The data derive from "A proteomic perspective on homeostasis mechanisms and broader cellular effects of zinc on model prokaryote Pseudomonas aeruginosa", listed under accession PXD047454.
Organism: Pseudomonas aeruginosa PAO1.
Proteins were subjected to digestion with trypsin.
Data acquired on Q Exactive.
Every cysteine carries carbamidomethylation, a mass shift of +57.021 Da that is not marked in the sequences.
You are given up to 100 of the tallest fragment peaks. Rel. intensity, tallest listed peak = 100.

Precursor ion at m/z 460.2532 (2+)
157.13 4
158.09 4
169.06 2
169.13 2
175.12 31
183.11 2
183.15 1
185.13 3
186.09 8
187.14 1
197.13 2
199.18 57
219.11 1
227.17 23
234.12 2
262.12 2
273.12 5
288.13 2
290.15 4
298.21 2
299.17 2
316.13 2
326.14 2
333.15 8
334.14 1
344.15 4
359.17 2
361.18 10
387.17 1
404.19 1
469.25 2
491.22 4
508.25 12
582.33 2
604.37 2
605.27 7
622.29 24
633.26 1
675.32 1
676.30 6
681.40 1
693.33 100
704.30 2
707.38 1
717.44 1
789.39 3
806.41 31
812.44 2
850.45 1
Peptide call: ILANFADR
Match probability: 0.99
Modified residues: none
Chemical formula: C41H66N12O12
Error: -0.5 ppm
Backbone bonds with an ion: 7 of 7
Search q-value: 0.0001
Protein match: Isocitrate dehydrogenase [NADP] (idh, Q9I0L4)
Position in protein: 49-56
Observed mass: 918.492 Da
Order not shown by the fragments: none
Peak annotations: y(1) at 175.12; y(2) at 290.15; y(3) at 361.18; y(4) at 508.25; y(5) at 622.29; y(6) at 693.33; y(7) at 806.41; b(2) at 227.17; b(3) at 298.21; y(1)-NH3 at 158.09; y(2)-NH3 at 273.12; y(3)-NH3 at 344.15; y(4)-NH3 at 491.22; y(5)-NH3 at 605.27; y(6)-H2O at 675.32; y(6)-NH3 at 676.30; y(7)-NH3 at 789.39; a(2) at 199.18; int. LA-CO at 157.13; int. LA at 185.13; int. AN at 186.09; int. FA at 219.11; int. NF-CO at 234.12; int. NF at 262.12; int. LAN at 299.17; int. ANF at 333.15; int. FAD at 334.14; int. ANFA at 404.19
Apparently also in the isolation window: LDGSPVMVIGHQK, 3+, precursor 460.91. Ions: y(4) at 469.25; y(5) at 582.33; y(6) at 681.40; y(7) at 812.44